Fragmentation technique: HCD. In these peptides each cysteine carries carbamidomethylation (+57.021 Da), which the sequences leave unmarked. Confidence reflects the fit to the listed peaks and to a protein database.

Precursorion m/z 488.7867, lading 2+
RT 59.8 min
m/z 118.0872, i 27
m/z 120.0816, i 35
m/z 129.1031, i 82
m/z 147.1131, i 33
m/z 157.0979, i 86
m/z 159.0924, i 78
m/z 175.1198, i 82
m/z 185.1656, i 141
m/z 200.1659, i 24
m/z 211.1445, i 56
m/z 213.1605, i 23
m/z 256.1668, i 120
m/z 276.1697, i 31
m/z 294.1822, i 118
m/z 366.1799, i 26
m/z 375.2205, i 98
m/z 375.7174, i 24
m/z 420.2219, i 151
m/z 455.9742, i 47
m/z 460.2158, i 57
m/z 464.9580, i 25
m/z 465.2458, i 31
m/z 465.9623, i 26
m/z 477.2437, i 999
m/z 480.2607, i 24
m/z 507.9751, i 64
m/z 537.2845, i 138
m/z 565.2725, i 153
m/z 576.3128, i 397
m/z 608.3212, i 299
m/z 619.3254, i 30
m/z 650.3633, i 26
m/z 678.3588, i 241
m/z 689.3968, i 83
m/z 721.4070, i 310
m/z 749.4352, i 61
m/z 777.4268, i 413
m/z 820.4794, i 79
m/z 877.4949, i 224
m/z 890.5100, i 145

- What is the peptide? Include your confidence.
  VGVLAGWFK (confidence 99%)

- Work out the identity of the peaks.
  y(1) (147.11), y(2) (294.18), y(3) (480.26), y(4) (537.28), y(5) (608.32), y(6) (721.41), y(7) (820.48), y(8) (877.49), b(2) (157.10), b(3) (256.17), y(2)-18 (276.17), a(2) (129.10), imm. F (120.08), imm. W (159.09)

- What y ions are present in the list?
  y1, y2, y3, y4, y5, y6, y7 and y8.

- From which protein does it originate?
  Protein Smaug homolog 1 (SAMD4A, Q9UPU9), residues 7 to 15.

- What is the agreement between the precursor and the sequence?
  Since the calculated m/z is 488.7844, the error works out to +4.8 ppm.